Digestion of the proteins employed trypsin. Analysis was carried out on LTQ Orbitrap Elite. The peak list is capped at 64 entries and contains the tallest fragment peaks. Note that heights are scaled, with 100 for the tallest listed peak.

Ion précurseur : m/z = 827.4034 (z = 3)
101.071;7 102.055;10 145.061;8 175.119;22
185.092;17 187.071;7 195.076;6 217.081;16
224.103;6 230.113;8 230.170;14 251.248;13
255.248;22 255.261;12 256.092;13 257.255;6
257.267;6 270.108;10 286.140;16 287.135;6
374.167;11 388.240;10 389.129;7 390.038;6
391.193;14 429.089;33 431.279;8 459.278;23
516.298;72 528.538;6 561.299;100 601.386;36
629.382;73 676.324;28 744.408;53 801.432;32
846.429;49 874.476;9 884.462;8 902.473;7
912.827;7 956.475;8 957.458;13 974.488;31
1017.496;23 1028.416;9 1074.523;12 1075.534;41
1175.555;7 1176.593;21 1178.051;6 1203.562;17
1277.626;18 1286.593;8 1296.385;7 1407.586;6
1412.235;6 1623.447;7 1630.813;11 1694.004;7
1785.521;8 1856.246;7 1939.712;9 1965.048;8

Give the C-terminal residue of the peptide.
Arginine, i.e. R.

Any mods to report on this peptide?
Yes. The peptide carries the following: a TMT 6/10/11-plex tag on the N-terminus and deamidation on N6.

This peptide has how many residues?
23 residues.

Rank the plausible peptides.
- (+229.16)-GTAGLN(+0.98)GTDGETTTQGLDGLSER [secure]

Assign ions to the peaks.
imm(Q) at 101.071, imm(E) at 102.055, y1 at 175.119, int. GE at 187.071, int. TD at 217.081, int. TQ at 230.113, whole tag at 230.170, int. GLN(+0.98) at 286.140, y2-NH3 at 287.135, y3-NH3 at 374.167, b2 at 388.240, int. N(+0.98)GTD at 389.129, y3 at 391.193, a3 at 431.279, b3 at 459.278, b4 at 516.298, y5 at 561.299, a5 at 601.386, b5 at 629.382, y6 at 676.324, b6 at 744.408, b7 at 801.432, y8 at 846.429, a8 at 874.476, b8-H2O at 884.462, b8 at 902.473, y9-H2O at 956.475, y9-NH3 at 957.458, y9 at 974.488, b9 at 1017.496, b10 at 1074.523, y10 at 1075.534, y11 at 1176.593, b11 at 1203.562, y12 at 1277.626, b12-H2O at 1286.593

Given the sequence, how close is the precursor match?
The expected m/z is 827.4032, making the error +0.3 ppm.

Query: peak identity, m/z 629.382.
Ion b5 is the peak at m/z 629.382: the first 5 residues (GTAGL), charge 1+.

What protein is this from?
Fructose-bisphosphate aldolase (A0A3Q2EIU3), residues 112 to 134 (other genes whose proteins hold it: 1).